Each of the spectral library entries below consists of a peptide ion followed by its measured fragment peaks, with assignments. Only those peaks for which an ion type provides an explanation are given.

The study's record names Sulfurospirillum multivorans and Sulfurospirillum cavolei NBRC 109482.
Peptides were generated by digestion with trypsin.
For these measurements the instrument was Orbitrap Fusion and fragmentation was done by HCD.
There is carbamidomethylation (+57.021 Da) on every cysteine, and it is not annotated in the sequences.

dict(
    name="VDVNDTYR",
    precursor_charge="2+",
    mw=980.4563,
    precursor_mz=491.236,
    MZ=[767.369,882.396,668.300,136.076,215.103,187.108,439.230,554.257,175.119,651.273,865.368,338.182,214.119,750.342,314.171,321.156,864.385,329.145,650.291,158.092,422.204,537.231,536.247,749.357],
    y=[1000,996,975,613,546,480,366,325,201,160,104,72,57,50,41,36,36,35,29,24,21,21,19,17],
    assignment=["y6","y7","y5","Y immonium","b2","a2","y3","y4","y1","y5-NH3","y7-NH3","y2","VN internal","y6-NH3","b3","y2-NH3","y7-H2O","DVN internal","y5-H2O","y1-NH3","y3-NH3","y4-NH3","y4-H2O","y6-H2O"]
)
Confidence: near certain

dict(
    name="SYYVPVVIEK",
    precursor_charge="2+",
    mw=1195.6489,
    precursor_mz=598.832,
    MZ=[223.108,684.430,136.076,251.103,946.562,414.166,296.197,783.499,389.239,235.144,488.308,409.281,197.128,538.324,342.718,276.155,147.113,169.134,263.139,459.261,129.102,395.265,258.145,327.134,587.376,299.139,130.086,396.156,485.239,666.418,342.202,513.236],
    y=[1000,844,702,451,316,273,237,202,146,128,120,101,98,96,94,58,51,45,43,37,28,27,27,23,22,19,17,16,15,15,12,12],
    assignment=["a2","y6","Y immonium","b2","y8","b3","VPV internal","y7","y3","YV-CO internal","y4","PVVI internal","VP internal","PVVIE internal","y6²⁺","y2","y1","VP-CO internal","YV internal","YVPV internal","y1-H2O","VPVV internal","y2-H2O","YY internal","y5","YY-CO internal","y1-NH3","b3-H2O","a4","y6-H2O","VIE internal","b4"]
)
Confidence: near certain

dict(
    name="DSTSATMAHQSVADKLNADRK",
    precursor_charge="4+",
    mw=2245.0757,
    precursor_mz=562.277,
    MZ=[648.331,595.642,175.071,619.321,603.322,741.396,129.102,776.915,716.406,286.103,203.066,682.014,842.435,672.867,608.838,892.959,171.077,422.754,161.092,303.214,242.114,664.355,189.087,494.599,518.279,515.786,489.279,131.082,159.077,260.124,928.477,185.056,147.113,844.502,358.706,373.136,1030.566,110.071,663.861,244.129,959.529],
    y=[1000,804,775,683,626,523,472,447,436,426,422,375,323,303,302,278,245,206,204,202,199,173,168,165,162,153,150,138,130,128,126,120,117,116,112,110,96,92,87,87,84],
    assignment=["y18³⁺","y16³⁺","a2","y17³⁺","y5","y13²⁺","y1-H2O","y14²⁺","y6","b3-H2O","b2","y19³⁺","y15²⁺","y12²⁺","y11²⁺","y16²⁺","ST-H2O internal","y7²⁺","ST-CO internal","y2","TSA-H2O internal","y12-NH3²⁺","ST internal","y13³⁺","y14³⁺","y9²⁺","y4","SA-CO internal","SA internal","TSA internal","y17²⁺","b2-H2O","y1","y7","y6²⁺","b4-H2O","y9","H immonium","y12-H2O²⁺","DK internal","y8"]
)
Confidence: near certain

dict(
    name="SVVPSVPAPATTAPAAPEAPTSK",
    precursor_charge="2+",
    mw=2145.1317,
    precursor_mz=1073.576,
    MZ=[1577.818,968.505,266.150,729.379,452.251,551.319,789.413,1409.729,930.990,284.160,187.108,286.176,432.245,705.368,470.261,569.330,167.081,1039.543,185.092,503.282,1140.590,383.229,800.415,1241.638,365.218,442.229,159.113,839.450,337.187,541.335,169.097,838.947,129.102,980.524,1480.764,371.192,355.234],
    y=[1000,800,728,639,513,471,441,412,396,343,284,284,263,257,214,214,184,166,134,126,122,120,114,106,103,97,85,82,82,70,69,66,59,58,56,55,53],
    assignment=["y17","y10","PAP internal","y7","b5-H2O","b6-H2O","y17²⁺","y15","y20²⁺","VPS internal","b2","b3","y4","y15²⁺","b5","b6","PS-H2O internal","y11","PS internal","y5","y12","b4","y8","y13","b4-H2O","PATTA internal","a2","y18²⁺ isotope","PAPA internal","a6","b2-H2O","y18²⁺","y1-H2O","y21²⁺","y16","PATT internal","a4"]
)
Confidence: near certain